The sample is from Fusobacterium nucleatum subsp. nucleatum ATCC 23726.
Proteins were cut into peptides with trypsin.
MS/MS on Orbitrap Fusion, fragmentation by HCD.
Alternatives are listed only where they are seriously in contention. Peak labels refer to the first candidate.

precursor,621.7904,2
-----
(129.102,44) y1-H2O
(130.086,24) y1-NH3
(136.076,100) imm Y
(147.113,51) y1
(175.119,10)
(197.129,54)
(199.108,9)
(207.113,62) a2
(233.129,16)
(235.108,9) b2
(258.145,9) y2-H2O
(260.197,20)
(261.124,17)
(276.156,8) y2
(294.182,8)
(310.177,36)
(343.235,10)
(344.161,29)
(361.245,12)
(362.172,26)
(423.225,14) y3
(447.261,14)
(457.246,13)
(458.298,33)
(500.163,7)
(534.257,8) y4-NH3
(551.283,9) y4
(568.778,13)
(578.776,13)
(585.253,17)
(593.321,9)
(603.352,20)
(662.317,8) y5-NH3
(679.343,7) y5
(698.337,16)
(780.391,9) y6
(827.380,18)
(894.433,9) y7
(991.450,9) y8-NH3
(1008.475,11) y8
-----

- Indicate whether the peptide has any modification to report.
  Negative.

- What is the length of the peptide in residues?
  Peptide length = 10 residues.

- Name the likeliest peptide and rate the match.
  AYNNTQQFEK [99%]

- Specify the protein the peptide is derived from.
  Tetratricopeptide repeat protein (HMPREF0397_0106, D5RA71), residues 44 to 53.

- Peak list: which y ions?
  y1, y2, y3, y4, y5, y6, y7 and y8.